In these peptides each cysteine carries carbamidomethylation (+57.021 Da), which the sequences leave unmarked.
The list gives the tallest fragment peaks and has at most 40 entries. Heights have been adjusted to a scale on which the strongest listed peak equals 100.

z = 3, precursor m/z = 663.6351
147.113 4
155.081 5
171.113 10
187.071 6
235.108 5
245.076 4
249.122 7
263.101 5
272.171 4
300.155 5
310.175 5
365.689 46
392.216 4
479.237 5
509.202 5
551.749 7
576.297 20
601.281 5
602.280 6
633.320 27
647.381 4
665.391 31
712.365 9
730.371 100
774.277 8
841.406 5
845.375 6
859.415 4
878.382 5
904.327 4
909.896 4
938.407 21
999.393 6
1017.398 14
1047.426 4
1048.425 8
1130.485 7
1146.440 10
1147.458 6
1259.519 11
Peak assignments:
| m/z | ion |
|---|---|
| 147.11 | y1 |
| 155.08 | PG internal |
| 171.11 | b2 |
| 187.07 | GE internal |
| 245.08 | ED internal |
| 300.16 | b3 |
| 365.69 | y8^2 |
| 392.22 | y4 |
| 509.20 | b9^2 |
| 576.30 | y6 |
| 633.32 | y7 |
| 712.37 | y8-H2O |
| 730.37 | y8 |
| 774.28 | b7 |
| 841.41 | y9-H2O |
| 845.38 | y16^2 |
| 859.42 | y9 |
| 878.38 | b17^2 |
| 909.90 | y17^2 |
| 938.41 | y18^2 |
| 999.39 | b9-H2O |
| 1017.40 | b9 |
| 1130.49 | b10 |
| 1259.52 | b11 |
Leading candidate: LGEDDEDKDLEPGPSGTSK
Assignment confidence: high
Alternative assignments: none close
Calculated monoisotopic mass: 1987.8858 Da; Mass error: -1.2 ppm; Matched intensity: 74%; Backbone bonds with an ion: 12 of 18; Source protein: Symplekin (SYMPK, Q92797); Residues: 366-384; Species: Homo sapiens; Order taken from the database: D4-D7, K8-D9, P14-S15, G16-T17

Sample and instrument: The origin of the sample is Homo sapiens. Frag. method: HCD.